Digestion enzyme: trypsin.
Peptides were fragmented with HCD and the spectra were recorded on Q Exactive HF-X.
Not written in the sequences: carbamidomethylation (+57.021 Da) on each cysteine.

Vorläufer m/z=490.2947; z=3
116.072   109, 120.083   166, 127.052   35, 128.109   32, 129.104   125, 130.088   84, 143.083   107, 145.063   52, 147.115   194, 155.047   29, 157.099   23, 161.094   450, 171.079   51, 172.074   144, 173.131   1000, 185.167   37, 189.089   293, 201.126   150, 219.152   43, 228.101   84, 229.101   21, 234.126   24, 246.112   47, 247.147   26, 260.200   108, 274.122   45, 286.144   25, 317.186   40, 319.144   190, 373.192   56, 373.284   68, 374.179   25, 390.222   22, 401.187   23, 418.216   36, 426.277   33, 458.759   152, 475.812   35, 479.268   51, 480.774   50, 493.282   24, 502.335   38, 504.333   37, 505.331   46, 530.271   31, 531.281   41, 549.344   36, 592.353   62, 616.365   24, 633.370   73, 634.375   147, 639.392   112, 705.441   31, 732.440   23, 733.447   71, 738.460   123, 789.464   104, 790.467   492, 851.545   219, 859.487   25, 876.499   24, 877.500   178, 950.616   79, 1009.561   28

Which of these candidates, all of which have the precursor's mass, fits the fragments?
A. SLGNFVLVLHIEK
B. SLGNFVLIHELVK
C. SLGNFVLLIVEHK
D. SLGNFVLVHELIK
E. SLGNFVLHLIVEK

The answer is D.

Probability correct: 99%
Assigned peaks:
147.12 → y1
260.20 → y2
373.28 → y3
502.34 → y4
639.39 → y5
738.46 → y6
851.55 → y7
426.28 → y7²⁺
950.62 → y8
475.81 → y8²⁺
549.34 → y9²⁺
201.13 → b2
129.10 → y1-H2O
130.09 → y1-NH3
173.13 → a2
319.14 → int. GNF
418.22 → int. GNFV
479.27 → int. LVHE
493.28 → int. HELI
120.08 → immonium F